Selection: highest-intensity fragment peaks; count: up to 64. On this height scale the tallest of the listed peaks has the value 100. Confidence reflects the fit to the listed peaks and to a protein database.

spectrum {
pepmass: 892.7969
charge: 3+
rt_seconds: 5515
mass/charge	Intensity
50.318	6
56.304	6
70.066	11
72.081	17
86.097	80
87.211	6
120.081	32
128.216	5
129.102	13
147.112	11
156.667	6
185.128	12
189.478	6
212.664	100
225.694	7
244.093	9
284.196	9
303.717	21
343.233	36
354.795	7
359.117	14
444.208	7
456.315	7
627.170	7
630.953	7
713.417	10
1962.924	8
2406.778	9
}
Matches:
1) DGADIYLQQDIDFITAALGAEIPVK [good]
PTMs: none | Elemental formula: C121H190N28O40 | Calculated mass: 2675.3694 Da | Matched intensity: 54% | Bond coverage: 6 of 24 | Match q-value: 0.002 | Observed mass: 2675.369 Da
Annotated peaks: imm. P = 70.066; imm. V = 72.081; imm. L/I = 86.097; imm. F = 120.081; y1-H2O = 129.102; y1 = 147.112; int AL = 185.128; b3 = 244.093; y3 = 343.233; b4 = 359.117; y4 = 456.315; y7 = 713.417

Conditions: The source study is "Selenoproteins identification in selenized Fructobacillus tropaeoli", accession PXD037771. Organism: Fructobacillus tropaeoli. Experimental condition: strain: CRL 2034; material: cell-free extract; medium: MRSf; time: 24 h growth; extract: size-exclusion chromatography selenium peak fraction, trypsin digest. The sample was digested using trypsin. Recorded with HCD fragmentation (instrument: Q Exactive HF).